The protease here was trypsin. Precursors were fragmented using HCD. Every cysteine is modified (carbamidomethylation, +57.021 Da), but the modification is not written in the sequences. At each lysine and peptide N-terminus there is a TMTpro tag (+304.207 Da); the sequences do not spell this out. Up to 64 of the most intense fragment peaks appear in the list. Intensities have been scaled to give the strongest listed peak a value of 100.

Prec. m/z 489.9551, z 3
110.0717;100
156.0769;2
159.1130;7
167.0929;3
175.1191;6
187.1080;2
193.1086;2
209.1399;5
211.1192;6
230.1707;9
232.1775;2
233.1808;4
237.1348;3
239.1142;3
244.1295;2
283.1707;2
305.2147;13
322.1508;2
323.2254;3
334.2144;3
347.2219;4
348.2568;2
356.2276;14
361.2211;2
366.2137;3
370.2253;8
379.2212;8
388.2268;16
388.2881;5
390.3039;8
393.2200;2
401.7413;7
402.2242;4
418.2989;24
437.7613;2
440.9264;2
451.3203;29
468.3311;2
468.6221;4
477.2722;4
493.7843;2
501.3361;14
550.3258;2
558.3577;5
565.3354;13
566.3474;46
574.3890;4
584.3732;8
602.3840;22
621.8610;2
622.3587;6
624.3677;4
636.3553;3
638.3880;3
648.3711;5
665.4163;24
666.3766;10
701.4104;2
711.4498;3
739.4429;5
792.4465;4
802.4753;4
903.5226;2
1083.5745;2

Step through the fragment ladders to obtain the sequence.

The precursor m/z of 489.9551 at charge 3+ translates to a neutral mass of 1466.843 Da.

Starting from water plus a proton (19.018), the y series reads from the C-terminus:
y1 451.3203: +432.3025 = K(+304.21)
y2 566.3474: +115.0271 = D
y3 665.4163: +99.0689 = V
y4 802.4753: +137.0590 = H
y5 903.5226: +101.0473 = T
What is left from the last y ion to MH+: 564.33 = a mass that would fit L/I + M(+15.99), or P + Y, after taking off the terminal +304.21

b ions: N-terminus first, starting mass one proton (1.007):
b1 418.2989: +417.2916 = L/I with the terminal +304.21
b2 565.3354: +147.0365 = M(+15.99)
b3 666.3766: +101.0412 = T

With a calculated mass of 1466.841 Da, LM(+15.99)THVDK is the matched peptide. Telling L from I takes more than these masses.

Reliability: 99%
Identified fragments:
110.0717,imm. H
566.3474,y2
451.3203,y1
665.4163,y3
418.2989,b1
602.3840,b3-CH4SO
501.3361,b2-CH4SO
565.3354,b2
305.2147,intact tag
666.3766,b3
390.3039,a1
401.7413,y4^2
211.1192,int TH-CO
209.1399,int HV-CO
739.4429,b4-CH4SO
648.3711,b3-H2O
402.2242,b4^2
468.6221,prec-CH4SO^3
802.4753,y4
237.1348,int HV
239.1142,int TH
638.3880,a3
393.2200,b4-H2O^2
903.5226,y5